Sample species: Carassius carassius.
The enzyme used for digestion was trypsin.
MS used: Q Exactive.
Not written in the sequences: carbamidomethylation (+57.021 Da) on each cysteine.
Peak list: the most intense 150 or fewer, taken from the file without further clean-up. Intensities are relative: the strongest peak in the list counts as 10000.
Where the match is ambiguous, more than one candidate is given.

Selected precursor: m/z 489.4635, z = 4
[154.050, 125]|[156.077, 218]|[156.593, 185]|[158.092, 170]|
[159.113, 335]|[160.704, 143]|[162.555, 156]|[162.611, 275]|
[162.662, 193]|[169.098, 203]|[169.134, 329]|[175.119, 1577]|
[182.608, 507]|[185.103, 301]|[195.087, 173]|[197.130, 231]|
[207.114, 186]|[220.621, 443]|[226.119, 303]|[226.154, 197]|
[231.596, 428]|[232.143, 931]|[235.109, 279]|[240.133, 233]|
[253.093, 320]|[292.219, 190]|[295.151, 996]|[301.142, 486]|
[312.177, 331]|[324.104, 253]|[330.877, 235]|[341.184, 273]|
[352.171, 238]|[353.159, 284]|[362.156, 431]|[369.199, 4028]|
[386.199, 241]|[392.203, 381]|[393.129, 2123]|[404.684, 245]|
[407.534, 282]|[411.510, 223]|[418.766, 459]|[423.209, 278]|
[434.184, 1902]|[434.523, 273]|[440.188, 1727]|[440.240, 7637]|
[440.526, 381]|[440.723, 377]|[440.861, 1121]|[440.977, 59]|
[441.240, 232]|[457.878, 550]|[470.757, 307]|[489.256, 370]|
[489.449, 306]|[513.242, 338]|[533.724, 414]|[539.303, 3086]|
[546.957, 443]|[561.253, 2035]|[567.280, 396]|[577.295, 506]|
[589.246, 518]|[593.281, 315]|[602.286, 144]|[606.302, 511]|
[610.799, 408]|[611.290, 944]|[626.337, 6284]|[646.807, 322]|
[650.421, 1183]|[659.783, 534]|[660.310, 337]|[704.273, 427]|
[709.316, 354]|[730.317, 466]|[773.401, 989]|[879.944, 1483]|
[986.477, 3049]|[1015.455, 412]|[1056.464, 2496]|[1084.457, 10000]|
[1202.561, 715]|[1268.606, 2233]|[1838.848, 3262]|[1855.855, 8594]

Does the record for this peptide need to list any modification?
Reportable modification: yes; phosphorylation on S1 and phosphorylation on S3.

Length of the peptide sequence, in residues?
A total of 16 residues.

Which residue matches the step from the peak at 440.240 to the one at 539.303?
The match is valine (V): gap 99.063, residue mass 99.068.

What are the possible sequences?
S(+79.97)RS(+79.97)PVDKDHFSVAGHR
How sure: 0.99

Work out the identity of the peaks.
175.119 y1+; 312.177 y2+; 156.593 y2++; 369.199 y3+; 185.103 y3++; 440.240 y4+; 220.621 y4++; 539.303 y5+; 626.337 y6+; 773.401 y7+; 513.242 y9++; 577.295 y10++; 1268.606 y11+; 324.104 b2+; 162.555 b2++; 158.092 y1-NH3+; 295.151 y2-NH3+; 352.171 y3-NH3+; 423.209 y4-NH3+; 393.129 b3-H3PO4+; 589.246 b5-H3PO4+; 704.273 b6-H3PO4+; 1084.457 b9-H3PO4+; 659.783 b11-H3PO4++; 709.316 b12-H3PO4++; 195.087 internal GH; 207.114 internal FS-CO; 235.109 internal FS; 253.093 internal DH

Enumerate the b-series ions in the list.
b2.